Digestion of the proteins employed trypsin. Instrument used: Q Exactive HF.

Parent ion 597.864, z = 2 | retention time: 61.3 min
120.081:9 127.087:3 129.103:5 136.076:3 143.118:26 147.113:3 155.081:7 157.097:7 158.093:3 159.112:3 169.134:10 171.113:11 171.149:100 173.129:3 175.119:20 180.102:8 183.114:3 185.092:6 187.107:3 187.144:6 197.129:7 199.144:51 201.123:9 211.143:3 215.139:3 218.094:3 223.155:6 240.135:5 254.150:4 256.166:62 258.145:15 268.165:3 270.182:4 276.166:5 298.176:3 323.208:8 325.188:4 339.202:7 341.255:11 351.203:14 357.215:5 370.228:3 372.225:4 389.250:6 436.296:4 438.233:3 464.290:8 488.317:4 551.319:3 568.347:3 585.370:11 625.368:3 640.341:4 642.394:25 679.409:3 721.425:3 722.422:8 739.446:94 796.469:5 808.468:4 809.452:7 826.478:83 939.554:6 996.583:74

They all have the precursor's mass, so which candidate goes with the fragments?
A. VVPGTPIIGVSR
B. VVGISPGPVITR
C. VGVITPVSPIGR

B

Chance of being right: 99%
Identified fragments:
internal-PG-28 127.087
internal-VG-28 129.103
internal-GI-28 143.118
internal-PG 155.081
internal-VG 157.097
y1-17 158.093
internal-PV-28 169.134
internal-GI 171.113
a2 171.149
internal-IS-28 173.129
y1 175.119
internal-IS-18 183.114
internal-SP 185.092
internal-IT-28 187.144
internal-PV 197.129
b2 199.144
internal-IS 201.123
internal-IT 215.139
internal-GIS-18 240.135
internal-GPV 254.150
b3 256.166
internal-GIS 258.145
internal-VGI 270.182
y2 276.166
internal-ISP 298.176
internal-PGPV 351.203
internal-VGIS 357.215
y7^2 370.228
y3-17 372.225
y3 389.250
internal-PGPVI 464.290
y4 488.317
y5-17 568.347
y5 585.370
y6-17 625.368
y6 642.394
y7-17 722.422
y7 739.446
y8-18 808.468
y8-17 809.452
y8 826.478
y9 939.554
y10 996.583